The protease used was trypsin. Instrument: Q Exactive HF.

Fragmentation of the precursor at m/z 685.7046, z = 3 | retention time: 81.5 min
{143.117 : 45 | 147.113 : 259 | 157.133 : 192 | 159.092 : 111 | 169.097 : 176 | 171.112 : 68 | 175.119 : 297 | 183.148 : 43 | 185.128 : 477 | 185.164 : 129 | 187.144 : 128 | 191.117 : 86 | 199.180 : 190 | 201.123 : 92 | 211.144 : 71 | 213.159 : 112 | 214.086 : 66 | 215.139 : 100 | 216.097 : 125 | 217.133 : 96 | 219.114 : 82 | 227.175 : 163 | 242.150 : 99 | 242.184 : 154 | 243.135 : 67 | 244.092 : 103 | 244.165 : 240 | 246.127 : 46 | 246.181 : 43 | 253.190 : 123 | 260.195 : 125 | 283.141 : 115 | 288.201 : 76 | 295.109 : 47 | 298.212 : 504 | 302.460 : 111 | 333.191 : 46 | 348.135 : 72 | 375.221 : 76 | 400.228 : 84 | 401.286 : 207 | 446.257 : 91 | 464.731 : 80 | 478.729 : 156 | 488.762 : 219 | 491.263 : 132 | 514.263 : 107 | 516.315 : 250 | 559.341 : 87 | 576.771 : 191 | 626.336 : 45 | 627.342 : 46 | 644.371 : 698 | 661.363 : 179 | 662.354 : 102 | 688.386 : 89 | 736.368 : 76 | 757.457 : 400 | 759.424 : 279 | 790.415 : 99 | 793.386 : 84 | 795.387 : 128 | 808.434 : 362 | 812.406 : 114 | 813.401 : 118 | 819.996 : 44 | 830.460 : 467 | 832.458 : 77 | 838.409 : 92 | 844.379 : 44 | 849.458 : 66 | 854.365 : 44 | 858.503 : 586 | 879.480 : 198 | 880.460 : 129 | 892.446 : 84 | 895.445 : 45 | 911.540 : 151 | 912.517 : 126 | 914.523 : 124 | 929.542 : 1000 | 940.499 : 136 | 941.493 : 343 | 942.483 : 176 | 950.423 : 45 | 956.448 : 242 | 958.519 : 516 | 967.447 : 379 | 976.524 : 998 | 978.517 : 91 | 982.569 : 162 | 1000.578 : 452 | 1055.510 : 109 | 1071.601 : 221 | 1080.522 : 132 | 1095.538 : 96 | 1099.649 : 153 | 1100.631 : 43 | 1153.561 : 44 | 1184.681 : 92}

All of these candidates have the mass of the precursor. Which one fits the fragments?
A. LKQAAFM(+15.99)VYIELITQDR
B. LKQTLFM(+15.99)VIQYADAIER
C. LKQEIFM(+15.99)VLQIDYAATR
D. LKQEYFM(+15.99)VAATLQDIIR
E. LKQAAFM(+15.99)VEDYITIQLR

The answer is D.

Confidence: 0.99
What each peak is:
* 175.119 = y1
* 242.150 = VAA internal
* 242.184 = b2
* 288.201 = y2
* 401.286 = y3
* 478.729 = b7 2+
* 516.315 = y4
* 627.342 = y5-NH3
* 644.371 = y5
* 662.354 = b5
* 757.457 = y6
* 858.503 = y7
* 911.540 = y8-H2O
* 912.517 = y8-NH3
* 929.542 = y8
* 956.448 = b7
* 982.569 = y9-H2O
* 1000.578 = y9
* 1055.510 = b8
* 1099.649 = y10
Further peaks fit a co-eluting peptide: LALLQAAELADIK (2+), giving y1 147.113, b2 185.128, y2 260.195, b3 298.212, y3 375.221, y4 446.257, y5 559.341, y6 688.386, y7 759.424, y8 830.460, y9 958.519, y10 1071.601, y11 1184.681